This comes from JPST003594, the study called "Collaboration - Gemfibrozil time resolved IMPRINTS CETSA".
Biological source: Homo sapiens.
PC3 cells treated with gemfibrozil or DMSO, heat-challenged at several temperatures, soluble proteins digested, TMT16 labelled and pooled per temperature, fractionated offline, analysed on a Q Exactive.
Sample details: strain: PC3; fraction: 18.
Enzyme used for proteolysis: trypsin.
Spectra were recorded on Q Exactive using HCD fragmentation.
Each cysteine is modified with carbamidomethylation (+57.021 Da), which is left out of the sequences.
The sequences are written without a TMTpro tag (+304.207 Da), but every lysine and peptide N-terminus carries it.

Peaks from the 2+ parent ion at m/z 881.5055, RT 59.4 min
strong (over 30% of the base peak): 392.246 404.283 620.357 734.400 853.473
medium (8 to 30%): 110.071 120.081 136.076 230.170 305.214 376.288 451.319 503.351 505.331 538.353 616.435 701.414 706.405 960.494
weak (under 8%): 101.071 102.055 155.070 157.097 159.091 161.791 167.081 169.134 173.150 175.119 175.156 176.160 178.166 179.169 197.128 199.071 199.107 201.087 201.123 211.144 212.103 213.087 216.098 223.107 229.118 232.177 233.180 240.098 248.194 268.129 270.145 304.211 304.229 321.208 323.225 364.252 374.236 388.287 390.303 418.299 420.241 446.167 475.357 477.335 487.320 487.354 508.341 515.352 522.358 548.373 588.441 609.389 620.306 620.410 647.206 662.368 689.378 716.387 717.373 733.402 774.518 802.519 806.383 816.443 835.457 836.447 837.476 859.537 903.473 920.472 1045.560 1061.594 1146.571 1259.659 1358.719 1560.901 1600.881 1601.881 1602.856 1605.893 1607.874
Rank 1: VVLWGSDYSK
Conf.: 0.99
PTMs: only the fixed ones | Formula: C70[13C]14H130N14[15N]4O22 | Monoisotopic mass: 1760.9958 Da | Precursor error: +0.4 ppm | Explained intensity: 29% | Bonds covered: 9 of 9 | Species: Homo sapiens | Precursor neutral mass: 1760.996 Da
Fragment matches:
ion	m/z
b1	404.283
cleaved tag	305.214
b2	503.351
b3	616.435
a1	376.288
y1	451.319
imm(Y)	136.076
y6	960.494
y2	538.353
y3	701.414
y7	1146.571
imm(W)	159.091
b4	802.519
y8	1259.659
b7	1061.594
y4	816.443
a3	588.441
b5	859.537
y5	903.473
a4	774.518
y9	1358.719
a2	475.357
internal WGSD	446.167